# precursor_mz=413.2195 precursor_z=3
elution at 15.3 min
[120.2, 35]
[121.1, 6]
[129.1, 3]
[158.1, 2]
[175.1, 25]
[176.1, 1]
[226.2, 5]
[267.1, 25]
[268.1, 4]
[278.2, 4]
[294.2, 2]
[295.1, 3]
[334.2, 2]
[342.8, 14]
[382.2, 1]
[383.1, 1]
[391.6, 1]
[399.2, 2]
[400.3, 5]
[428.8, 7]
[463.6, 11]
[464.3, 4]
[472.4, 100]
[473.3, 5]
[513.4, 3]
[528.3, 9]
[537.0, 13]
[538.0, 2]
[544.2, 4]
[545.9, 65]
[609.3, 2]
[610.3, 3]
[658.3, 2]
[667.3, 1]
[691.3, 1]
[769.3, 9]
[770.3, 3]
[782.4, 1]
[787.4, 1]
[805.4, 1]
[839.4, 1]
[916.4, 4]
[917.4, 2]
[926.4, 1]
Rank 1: FFSGDRGAPKR - 0.99
Share of listed intensity explained: 78%
Bonds covered: 6 of 10
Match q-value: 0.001
Protein's organism: Mus musculus
Peak identities: 472.4 y9²⁺ | 545.9 y10²⁺ | 120.2 F immonium | 175.1 y1 | 267.1 a2 | 342.8 y6²⁺ | 537.0 y10-H2O²⁺ | 463.6 y9-H2O²⁺ or y9-NH3²⁺ | 528.3 y5 | 428.8 y8²⁺ | 295.1 b2 | 158.1 y1-NH3

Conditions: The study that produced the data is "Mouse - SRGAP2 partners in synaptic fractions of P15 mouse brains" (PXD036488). The sample analysed here came from Mus musculus. The sample: strain: Swiss; material: brain synaptic membrane fraction; time: postnatal day 15; extract: co-immunoprecipitation, on-bead tryptic digest. Proteins were digested with trypsin. Spectra were acquired by HCD fragmentation; the instrument was Orbitrap Fusion. Fragment masses are of low resolution, good to about 0.5 m/z.